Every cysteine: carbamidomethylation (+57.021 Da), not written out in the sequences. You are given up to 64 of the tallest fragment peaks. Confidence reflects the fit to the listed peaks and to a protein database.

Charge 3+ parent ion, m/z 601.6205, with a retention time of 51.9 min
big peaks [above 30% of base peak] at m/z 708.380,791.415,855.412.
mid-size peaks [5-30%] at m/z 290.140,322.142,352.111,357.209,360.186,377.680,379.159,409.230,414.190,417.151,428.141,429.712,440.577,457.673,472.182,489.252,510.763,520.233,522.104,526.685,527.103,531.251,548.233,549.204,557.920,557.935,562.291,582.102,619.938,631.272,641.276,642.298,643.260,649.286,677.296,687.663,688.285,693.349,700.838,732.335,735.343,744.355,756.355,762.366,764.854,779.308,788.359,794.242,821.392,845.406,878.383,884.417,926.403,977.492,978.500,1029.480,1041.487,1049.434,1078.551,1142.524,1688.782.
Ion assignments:
mz,ion
409.230,y3
548.233,internal PESYA
708.380,y6
732.335,y12(2+)
744.355,b7-H2O
762.366,b7
788.359,y13-NH3(2+)
791.415,y7-CH4SO
855.412,y7
977.492,y8-CH4SO
978.500,y8-CH4SO isotope
1041.487,y8
1142.524,y9
Best candidate: LPESYATWM[+15.9949]GEIHPR
Estimated confidence: 90%
Theoretical neutral mass: 1801.8458 Da
Cleavages seen: 6 of 14
Residues whose order the peaks leave open: L1-E3, S4-A6, G10-I12, H13-R15

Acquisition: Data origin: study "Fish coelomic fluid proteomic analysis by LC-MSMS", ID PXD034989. The proteins underwent trypsin digestion. The experiment used timsTOF Pro as its mass spectrometer.